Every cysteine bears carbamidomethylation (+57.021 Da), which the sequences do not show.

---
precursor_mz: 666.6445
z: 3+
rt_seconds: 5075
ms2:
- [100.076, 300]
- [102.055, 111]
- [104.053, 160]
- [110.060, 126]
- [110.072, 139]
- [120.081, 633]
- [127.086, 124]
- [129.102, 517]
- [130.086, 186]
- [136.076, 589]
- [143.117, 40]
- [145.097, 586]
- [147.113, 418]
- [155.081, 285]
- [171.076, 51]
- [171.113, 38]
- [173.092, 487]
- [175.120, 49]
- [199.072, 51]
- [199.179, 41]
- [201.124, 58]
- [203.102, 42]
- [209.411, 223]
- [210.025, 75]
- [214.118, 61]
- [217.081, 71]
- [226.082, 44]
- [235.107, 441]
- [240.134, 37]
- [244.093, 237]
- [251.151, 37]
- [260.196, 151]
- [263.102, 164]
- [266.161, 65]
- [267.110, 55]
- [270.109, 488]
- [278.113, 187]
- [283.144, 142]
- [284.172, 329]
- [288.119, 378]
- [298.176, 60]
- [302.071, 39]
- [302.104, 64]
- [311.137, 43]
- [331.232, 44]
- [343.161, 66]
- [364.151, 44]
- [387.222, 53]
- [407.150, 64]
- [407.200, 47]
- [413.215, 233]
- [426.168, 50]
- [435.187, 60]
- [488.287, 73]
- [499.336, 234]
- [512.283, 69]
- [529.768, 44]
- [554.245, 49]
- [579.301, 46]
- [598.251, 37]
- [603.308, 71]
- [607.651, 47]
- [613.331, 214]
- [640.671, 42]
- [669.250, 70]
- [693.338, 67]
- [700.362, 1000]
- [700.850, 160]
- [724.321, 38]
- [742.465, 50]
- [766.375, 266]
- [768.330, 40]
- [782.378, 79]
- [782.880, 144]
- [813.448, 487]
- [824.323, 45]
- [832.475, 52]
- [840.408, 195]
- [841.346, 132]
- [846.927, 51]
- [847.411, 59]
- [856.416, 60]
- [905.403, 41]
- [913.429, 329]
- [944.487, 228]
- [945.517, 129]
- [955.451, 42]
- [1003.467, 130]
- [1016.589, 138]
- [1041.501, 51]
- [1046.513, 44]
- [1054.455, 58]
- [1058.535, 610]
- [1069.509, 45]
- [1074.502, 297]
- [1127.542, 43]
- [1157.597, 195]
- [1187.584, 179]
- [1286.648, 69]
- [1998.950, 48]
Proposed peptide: ATDFYNEVNMISTVEHK, 0.99
Elemental formula: C87H132N22O30S
Calculated mass: 1996.9200 Da
Precursor error: -4.2 ppm
Intensity explained: 71%
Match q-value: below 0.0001
Neutral mass: 1996.912 Da
Order not fixed by the main ion series: A1-T2
Peak labels: y6 at 700.362; immonium F at 120.081; y9 at 1058.535; immonium Y at 136.076; a2 at 145.097; y1-18 at 129.102; b3-18 at 270.109; b2 at 173.092; y7 at 813.448; internal-DF-28 at 235.107; y1 at 147.113; b3 at 288.119; y15(2+) at 913.429; y2 at 284.172; b2-18 at 155.081; internal-NE at 244.093; y3 at 413.215; y8 at 944.487; y5 at 613.331; y10 at 1157.597; internal-YN at 278.113; y1-17 at 130.086; internal-DF at 263.102; immonium M at 104.053; y12(2+) at 700.850; y13(2+) isotope at 782.880; internal-FY-28 at 283.144; immonium H at 110.072; immonium E at 102.055; y13(2+) at 782.378; internal-TD at 217.081; y4 at 512.283; y11 at 1286.648; internal-NEV at 343.161; y2-18 at 266.161; internal-VN at 214.118; b4 at 435.187; internal-IS at 201.124; b9 at 1054.455; internal-EH at 267.110; y9-17 at 1041.501; internal-TD-18 at 199.072; internal-DFY at 426.168; y10(2+) at 579.301; internal-NE-18 at 226.082; internal-TDF at 364.151; y9(2+) at 529.768; internal-FY at 311.137; b5 at 598.251
Further peaks fit a co-eluting peptide: RYLEMFYALK (2+, m/z 667.35): y2 at 260.196; y3 at 331.232; b5 at 693.338; b6 at 840.408; b7 at 1003.467; b8 at 1074.502

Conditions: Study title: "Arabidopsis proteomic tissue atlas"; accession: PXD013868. Material from Arabidopsis thaliana was analysed. Recorded for this sample: strain: Columbia-0; genotype: wild type. Digestion was done with trypsin. MS2 spectra: HCD, acquired on Q Exactive HF.